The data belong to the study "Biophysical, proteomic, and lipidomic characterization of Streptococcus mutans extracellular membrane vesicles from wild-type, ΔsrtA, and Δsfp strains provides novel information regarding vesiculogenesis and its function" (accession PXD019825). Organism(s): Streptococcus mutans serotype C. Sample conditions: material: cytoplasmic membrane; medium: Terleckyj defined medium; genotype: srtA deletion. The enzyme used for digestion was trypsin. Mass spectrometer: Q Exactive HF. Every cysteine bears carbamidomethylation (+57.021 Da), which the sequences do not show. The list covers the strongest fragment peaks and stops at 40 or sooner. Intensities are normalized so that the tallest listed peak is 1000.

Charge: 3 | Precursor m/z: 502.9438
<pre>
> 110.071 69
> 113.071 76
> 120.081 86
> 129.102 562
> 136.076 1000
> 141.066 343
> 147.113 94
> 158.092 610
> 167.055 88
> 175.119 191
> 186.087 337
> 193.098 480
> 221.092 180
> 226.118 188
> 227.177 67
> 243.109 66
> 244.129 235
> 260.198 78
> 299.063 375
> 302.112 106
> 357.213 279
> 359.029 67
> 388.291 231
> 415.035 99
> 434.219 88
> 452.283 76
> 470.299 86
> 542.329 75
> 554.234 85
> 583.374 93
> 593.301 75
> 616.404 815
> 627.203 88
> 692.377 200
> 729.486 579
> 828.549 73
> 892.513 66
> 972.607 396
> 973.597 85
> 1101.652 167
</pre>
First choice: NAGYEGSVIIDKLK - 99%
Mass error: +0.4 ppm; Backbone bonds with an ion: 10 of 13; From protein: Chaperonin GroEL (groEL, Q8CWW6); Protein positions: 454-467; Organism: Streptococcus mutans; Order not shown by the fragments: N1-A2, G6-S7, I10-D11
Fragment ions: 129.102 [y(1)-H2O], 136.076 [Imm-Y], 147.113 [y(1)], 158.092 [a(2)], 186.087 [b(2)], 193.098 [internal-GY-CO], 221.092 [internal-GY], 227.177 [internal-II], 243.109 [b(3)], 244.129 [internal-DK], 260.198 [y(2)], 357.213 [internal-IDK], 388.291 [y(3)], 470.299 [internal-IIDK], 542.329 [y(10)-H2O²⁺], 616.404 [y(5)], 729.486 [y(6)], 828.549 [y(7)], 972.607 [y(9)], 1101.652 [y(10)]